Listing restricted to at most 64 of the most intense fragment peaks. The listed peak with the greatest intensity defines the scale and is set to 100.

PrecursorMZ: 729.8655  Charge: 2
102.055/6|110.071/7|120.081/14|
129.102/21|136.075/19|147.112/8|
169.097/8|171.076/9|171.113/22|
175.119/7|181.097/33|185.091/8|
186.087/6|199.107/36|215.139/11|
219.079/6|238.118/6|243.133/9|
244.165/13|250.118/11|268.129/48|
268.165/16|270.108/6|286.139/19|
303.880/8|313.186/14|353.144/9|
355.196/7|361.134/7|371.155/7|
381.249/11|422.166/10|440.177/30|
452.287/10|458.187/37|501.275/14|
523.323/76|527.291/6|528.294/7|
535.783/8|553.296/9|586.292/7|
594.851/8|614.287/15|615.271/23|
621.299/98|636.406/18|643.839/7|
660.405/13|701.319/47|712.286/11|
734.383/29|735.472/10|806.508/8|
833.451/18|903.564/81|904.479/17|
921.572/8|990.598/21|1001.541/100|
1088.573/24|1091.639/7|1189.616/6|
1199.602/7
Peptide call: GDPTSPAVIPLS[Phospho]PK, almost certain, 98%
Modifications: phosphorylation on S12
Elemental formula: C62H104N15O23P
Theoretical neutral mass: 1457.7167 Da
Explained intensity: 75%
Bonds covered: 9 of 13
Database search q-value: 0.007
Protein's organism: Homo sapiens
Observed mass: 1457.716 Da
Residues whose order the peaks leave open: G1-D2, P6-A7, P10-S12
Explained peaks: {"129.10": "y1-H2O", "147.11": "y1", "169.10": "PA internal", "171.11": "AV internal", "181.10": "PT-H2O internal", "185.09": "SP internal", "199.11": "PT internal", "244.17": "y2", "268.13": "PTS-H2O internal", "268.17": "PAV internal", "270.11": "b3", "286.14": "PTS internal", "313.19": "y3-H3PO4", "353.14": "b4-H2O", "355.20": "SPAV internal", "371.16": "b4", "381.25": "PAVI internal", "440.18": "b5-H2O", "452.29": "y9-H3PO4²⁺", "458.19": "b5", "501.28": "y9²⁺", "523.32": "y5-H3PO4", "535.78": "y10-H2O²⁺", "553.30": "PTSPAV internal", "594.85": "y12-H3PO4²⁺", "621.30": "y5", "636.41": "y6-H3PO4", "643.84": "y12²⁺", "734.38": "y6", "735.47": "y7-H3PO4", "806.51": "y8-H3PO4", "833.45": "y7", "903.56": "y9-H3PO4", "990.60": "y10-H3PO4", "1001.54": "y9", "1088.57": "y10", "1091.64": "y11-H3PO4", "1189.62": "y11"}

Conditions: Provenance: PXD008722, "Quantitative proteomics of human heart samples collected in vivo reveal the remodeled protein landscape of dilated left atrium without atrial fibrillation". Species of origin: Homo sapiens. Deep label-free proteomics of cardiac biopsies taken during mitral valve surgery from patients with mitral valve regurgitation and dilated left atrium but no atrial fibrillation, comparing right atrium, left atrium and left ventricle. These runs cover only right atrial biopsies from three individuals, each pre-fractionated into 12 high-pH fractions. The sample: material: right atrium biopsy; clinical group: mitral valve regurgitation; fraction: 9. Proteins were digested with trypsin. Fragment spectra were generated by HCD and measured on Q Exactive.